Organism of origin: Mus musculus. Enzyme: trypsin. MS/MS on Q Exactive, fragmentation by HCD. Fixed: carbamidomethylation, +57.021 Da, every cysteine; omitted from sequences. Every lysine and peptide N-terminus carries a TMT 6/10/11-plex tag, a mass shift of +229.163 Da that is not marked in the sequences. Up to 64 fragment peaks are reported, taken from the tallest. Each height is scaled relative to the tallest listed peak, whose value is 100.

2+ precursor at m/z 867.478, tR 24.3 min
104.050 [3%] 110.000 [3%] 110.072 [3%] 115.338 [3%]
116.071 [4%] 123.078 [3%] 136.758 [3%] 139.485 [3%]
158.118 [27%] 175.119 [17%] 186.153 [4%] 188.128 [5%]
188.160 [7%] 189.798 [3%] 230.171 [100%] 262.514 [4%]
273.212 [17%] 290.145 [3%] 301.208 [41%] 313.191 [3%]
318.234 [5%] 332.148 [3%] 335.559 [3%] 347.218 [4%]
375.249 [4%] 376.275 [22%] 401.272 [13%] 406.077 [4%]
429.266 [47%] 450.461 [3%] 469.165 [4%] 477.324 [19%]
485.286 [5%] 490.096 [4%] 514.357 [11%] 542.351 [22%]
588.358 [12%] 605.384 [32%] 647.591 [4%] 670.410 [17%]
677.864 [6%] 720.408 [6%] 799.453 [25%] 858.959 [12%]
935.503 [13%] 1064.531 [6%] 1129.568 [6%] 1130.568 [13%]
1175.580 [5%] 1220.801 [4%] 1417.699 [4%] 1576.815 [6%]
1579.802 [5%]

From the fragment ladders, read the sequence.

The 2+ precursor ion, m/z 867.478, has neutral mass 1732.941 Da.

From a start of water plus a proton (19.018), the y ions read from the C-terminal end:
y1 376.275: +357.257 = K(+229.16)
y2 477.324: +101.049 = T
y3 605.384: +128.060 = Q
y4 720.408: +115.024 = D
y6 935.503: +215.095 = maybe N + T, or Q + S; order not shown
Between the last y ion and the whole peptide (MH+): 798.45 = residues not identified by this step

Stepping through the b ions from the N-terminus, beginning from a proton (1.007):
b1 301.208: +300.201 = A with the terminal +229.16
b2 429.266: +128.058 = Q
b3 542.351: +113.085 = L/I
b4 670.410: +128.059 = Q
b5 799.453: +129.043 = E
b? 1129.568: +330.115 = residues not identified by this step
The last b ion falls 586.37 short of MH+ minus water, which corresponds to residues not identified by this step

These steps get as far as AQLQE<215.095>DQTK, leaving the gaps open. Each L may be isoleucine.

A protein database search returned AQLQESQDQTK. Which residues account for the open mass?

SQ accounts for the 215.095 gap (calc. 215.091).
Its calculated mass is 1732.936 Da, and the precursor gives 1732.941.

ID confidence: 99%
Peak assignments: 230.171 = cleaved tag; 273.212 = a1; 301.208 = b1; 376.275 = y1; 401.272 = a2; 429.266 = b2; 477.324 = y2; 514.357 = a3; 542.351 = b3; 588.358 = y3-NH3; 605.384 = y3; 670.410 = b4; 720.408 = y4; 799.453 = b5; 858.959 = precursor-NH3^2+; 935.503 = y6; 1129.568 = b8; 1175.580 = y8-NH3